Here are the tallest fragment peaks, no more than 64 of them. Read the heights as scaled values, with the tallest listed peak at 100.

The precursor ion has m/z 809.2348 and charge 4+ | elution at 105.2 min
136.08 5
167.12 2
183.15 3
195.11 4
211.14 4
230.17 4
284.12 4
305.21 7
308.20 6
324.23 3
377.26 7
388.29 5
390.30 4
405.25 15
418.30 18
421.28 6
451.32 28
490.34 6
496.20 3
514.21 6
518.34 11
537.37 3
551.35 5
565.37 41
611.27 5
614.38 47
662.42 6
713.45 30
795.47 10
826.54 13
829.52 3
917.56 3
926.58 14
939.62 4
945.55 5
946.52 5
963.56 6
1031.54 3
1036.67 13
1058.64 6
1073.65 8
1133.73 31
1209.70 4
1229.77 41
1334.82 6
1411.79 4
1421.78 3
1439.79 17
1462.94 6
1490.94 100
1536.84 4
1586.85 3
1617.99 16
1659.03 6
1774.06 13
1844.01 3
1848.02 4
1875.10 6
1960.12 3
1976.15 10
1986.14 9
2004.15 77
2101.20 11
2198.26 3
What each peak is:
  451.32 y(1) +K(tmtpro)
  614.38 y(2) +Y
  713.45 y(3) +V
  826.54 y(4) +L
  939.62 y(5) +L
  1036.67 y(6) +P
  1133.73 y(7) +P
  418.30 b(1) +(tmtpro)-L
  565.37 b(2) +F
  662.42 b(3) +P
  945.55 b(5) +PW
  1058.64 b(6) +I
  1490.94 b(7) +K(tmtpro)
  1659.03 b(9) +PA
  1774.06 b(10) +D
  1875.10 b(11) +T
  2004.15 b(12) +E
  2101.20 b(13) +P
  2198.26 b(14) +P
  1986.14 b(12)-H2O
  390.30 a(1)
  537.37 a(2)
  917.56 a(5)
  1462.94 a(7)
  1976.15 a(12)
  167.12 int(PP-CO)
  183.15 int(PL-CO)
  195.11 int(PP)
  211.14 int(PL)
  284.12 int(PAD)
  308.20 int(PPL)
  324.23 int(PLL)
  405.25 int(PPPL)
  421.28 int(PPLL)
  514.21 int(PADTE)
  518.34 int(PPPLL)
  611.27 int(PADTEP)
  829.52 int(PWIK(tmtpro))
  926.58 int(PPWIK(tmtpro))
  136.08 Y immonium
  305.21 whole tag
Sequence: (tmtpro)-LFPPWIK(tmtpro)PADTEPPPLLVYK(tmtpro)
How sure: 99%
Close rivals: none
Mods: a TMTpro tag on the N-terminus, a TMTpro tag on K7 and a TMTpro tag on K20
Chemical formula: C140[13C]21H248N26[15N]6O36
Theoretical neutral mass: 3232.9086 Da
Precursor error: +0.5 ppm
Explained intensity: 78%
From protein: Pre-mRNA-processing-splicing factor 8 (Prpf8, G3V6H2)
Residues: 935-954
Protein's organism: Rattus norvegicus
Neutral mass: 3232.910 Da
Order not fixed by the main ion series: P4-W5, P8-A9

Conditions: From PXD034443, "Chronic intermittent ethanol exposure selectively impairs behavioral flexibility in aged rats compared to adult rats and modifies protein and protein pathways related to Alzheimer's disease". The material is from Rattus norvegicus. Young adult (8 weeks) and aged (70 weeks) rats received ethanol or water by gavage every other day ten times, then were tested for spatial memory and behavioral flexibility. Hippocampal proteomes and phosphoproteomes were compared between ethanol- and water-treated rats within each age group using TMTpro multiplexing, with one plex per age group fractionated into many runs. Recorded for this sample: material: hippocampus; time: young adult (8 weeks old at start); tmt mix: ethanol gavage and water gavage rats; fraction: 2. Proteins were proteolysed with trypsin. Which instrument? Q Exactive HF.